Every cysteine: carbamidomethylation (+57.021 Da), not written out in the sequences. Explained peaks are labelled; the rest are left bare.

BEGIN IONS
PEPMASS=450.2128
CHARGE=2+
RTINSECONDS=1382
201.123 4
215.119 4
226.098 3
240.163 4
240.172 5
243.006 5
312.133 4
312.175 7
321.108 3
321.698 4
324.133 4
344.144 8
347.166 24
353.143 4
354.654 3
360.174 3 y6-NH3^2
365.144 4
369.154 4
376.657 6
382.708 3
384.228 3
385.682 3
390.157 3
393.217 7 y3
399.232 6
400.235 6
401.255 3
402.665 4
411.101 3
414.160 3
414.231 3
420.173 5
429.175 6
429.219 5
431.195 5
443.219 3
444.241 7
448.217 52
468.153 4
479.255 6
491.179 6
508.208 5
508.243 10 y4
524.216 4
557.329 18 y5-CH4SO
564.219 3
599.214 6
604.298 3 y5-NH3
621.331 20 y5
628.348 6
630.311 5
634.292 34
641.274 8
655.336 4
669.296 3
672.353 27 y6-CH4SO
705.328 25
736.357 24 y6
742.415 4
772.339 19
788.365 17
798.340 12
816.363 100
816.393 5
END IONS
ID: YDIDM(ox)VK
Chance of being right: 90%
Modifications: oxidation on M5
Share of listed intensity explained: 18%
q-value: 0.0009
Protein: NADH-quinone oxidoreductase subunit I (nuoI, Q9A6Y4)
Protein's organism: Caulobacter vibrioides
Precursor neutral mass: 898.411 Da
Residues whose order the peaks leave open: M5-K7

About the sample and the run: The sample originates from Caulobacter vibrioides NA1000. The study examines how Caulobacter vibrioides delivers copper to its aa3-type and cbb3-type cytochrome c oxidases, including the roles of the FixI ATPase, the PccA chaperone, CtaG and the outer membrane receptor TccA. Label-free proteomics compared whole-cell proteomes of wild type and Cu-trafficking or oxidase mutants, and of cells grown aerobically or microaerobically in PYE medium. Conditions of this sample: strain: NA1000; material: whole cells. The protease here was trypsin. Data acquired on timsTOF Pro.